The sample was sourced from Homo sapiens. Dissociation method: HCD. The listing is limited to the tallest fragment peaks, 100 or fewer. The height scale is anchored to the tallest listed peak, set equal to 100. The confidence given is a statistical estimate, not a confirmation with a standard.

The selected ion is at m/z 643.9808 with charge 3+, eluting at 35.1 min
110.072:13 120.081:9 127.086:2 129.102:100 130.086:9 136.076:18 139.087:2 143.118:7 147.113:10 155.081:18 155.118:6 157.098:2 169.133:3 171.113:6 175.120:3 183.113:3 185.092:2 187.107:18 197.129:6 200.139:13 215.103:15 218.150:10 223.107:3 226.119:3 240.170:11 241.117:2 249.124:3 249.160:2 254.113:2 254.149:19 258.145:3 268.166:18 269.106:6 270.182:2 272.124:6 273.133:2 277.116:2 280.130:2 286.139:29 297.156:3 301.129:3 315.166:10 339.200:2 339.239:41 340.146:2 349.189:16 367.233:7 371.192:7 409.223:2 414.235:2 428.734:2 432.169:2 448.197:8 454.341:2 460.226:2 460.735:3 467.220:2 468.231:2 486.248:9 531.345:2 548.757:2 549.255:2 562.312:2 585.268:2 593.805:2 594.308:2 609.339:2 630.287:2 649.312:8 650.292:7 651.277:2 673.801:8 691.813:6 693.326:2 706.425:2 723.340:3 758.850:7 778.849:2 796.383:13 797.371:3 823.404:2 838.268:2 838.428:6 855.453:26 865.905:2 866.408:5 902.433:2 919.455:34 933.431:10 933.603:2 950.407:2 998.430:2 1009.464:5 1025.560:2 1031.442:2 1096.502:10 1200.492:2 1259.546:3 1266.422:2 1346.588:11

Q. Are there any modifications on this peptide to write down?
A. No modifications to list.

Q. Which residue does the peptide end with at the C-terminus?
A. K, lysine.

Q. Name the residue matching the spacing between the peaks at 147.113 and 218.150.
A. The spacing comes out at 71.037. That corresponds to alanine (A), residue mass 71.037.

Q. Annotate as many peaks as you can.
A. 147.113: y1+, 218.150: y2+, 349.189: y3+, 486.248: y4+, 649.312: y5+, 796.383: y6+, 933.431: y7+, 467.220: y7++, 1096.502: y8+, 548.757: y8++, 1259.546: y9+, 630.287: y9++, 1346.588: y10+, 673.801: y10++, 723.340: y11++, 758.850: y12++, 865.905: y14++, 200.139: b2+, 315.166: b3+, 414.235: b4+, 129.102: y1-H2O+, 130.086: y1-NH3+, 183.113: b2-NH3+, 297.156: b3-H2O+, 258.145: int(AVS), 270.182: int(VAV), 286.139: int(DVA), 340.146: int(HMA), 432.169: int(YHM), 448.197: int(YHF), 110.072: H immonium, 120.081: F immonium, 136.076: Y immonium, 549.255: y8++ M+1, 866.408: y14++ M+1

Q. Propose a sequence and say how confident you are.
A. AKDVAVSYYHFYHMAK
Assignment confidence: confident